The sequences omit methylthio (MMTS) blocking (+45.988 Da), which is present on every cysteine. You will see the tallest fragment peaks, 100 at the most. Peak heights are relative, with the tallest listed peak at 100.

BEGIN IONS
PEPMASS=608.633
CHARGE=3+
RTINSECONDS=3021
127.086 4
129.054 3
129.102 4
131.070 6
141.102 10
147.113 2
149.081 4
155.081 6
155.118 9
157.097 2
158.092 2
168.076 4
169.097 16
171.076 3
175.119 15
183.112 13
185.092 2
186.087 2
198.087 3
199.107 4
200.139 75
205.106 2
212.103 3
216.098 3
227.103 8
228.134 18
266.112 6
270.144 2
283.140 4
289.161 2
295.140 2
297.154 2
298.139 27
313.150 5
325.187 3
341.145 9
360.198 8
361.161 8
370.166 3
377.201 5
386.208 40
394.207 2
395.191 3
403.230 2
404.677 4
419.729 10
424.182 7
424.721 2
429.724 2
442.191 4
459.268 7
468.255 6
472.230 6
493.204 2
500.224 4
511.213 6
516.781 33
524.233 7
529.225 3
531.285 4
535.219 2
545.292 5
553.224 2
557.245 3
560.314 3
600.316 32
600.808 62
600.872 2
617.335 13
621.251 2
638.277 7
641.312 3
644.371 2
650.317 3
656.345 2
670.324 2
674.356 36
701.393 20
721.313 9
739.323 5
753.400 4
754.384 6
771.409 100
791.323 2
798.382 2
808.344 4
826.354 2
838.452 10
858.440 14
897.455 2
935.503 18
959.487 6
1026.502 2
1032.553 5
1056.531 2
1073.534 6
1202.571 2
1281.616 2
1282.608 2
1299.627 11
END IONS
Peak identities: 127.086 -> internal PG-CO, 141.102 -> internal PA-CO, 155.081 -> internal PG, 157.097 -> internal SP-CO, 158.092 -> y1-NH3, 169.097 -> internal PA, 175.119 -> y1, 185.092 -> internal SP, 186.087 -> internal AN, 198.087 -> internal NT-H2O, 199.107 -> internal EP-CO, 200.139 -> a2, 212.103 -> internal PGG, 216.098 -> internal NT, 227.103 -> internal EP, 228.134 -> b2, 289.161 -> y2, 298.139 -> internal PAE, 313.150 -> internal PGGT, 325.187 -> b3, 341.145 -> internal PEN, 360.198 -> y3, 377.201 -> y8-H2O(2+), 386.208 -> y8(2+), 395.191 -> internal PAEP, 429.724 -> y9(2+), 442.191 -> internal PENT, 459.268 -> y4, 524.233 -> internal PAEPE, 529.225 -> internal PENTS, 560.314 -> y5, 617.335 -> y6, 638.277 -> internal PAEPEN, 641.312 -> y13-H2O(2+), 650.317 -> y13(2+), 656.345 -> y7-H2O, 674.356 -> y7, 753.400 -> y8-H2O, 754.384 -> y8-NH3, 771.409 -> y8, 858.440 -> y9, 959.487 -> y10, 1073.534 -> y11, 1202.571 -> y12, 1281.616 -> y13-H2O, 1282.608 -> y13-NH3, 1299.627 -> y13
Peptide: NLPAEPENTSPGGTVANR
Probability: 99%
Matched intensity: 59%
Bond coverage: 15 of 17
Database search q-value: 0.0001

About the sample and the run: Species sampled: Marchantia polymorpha. The peptides come from proteins digested with trypsin. Peptides were fragmented with HCD and the spectra were recorded on Orbitrap Exploris 480.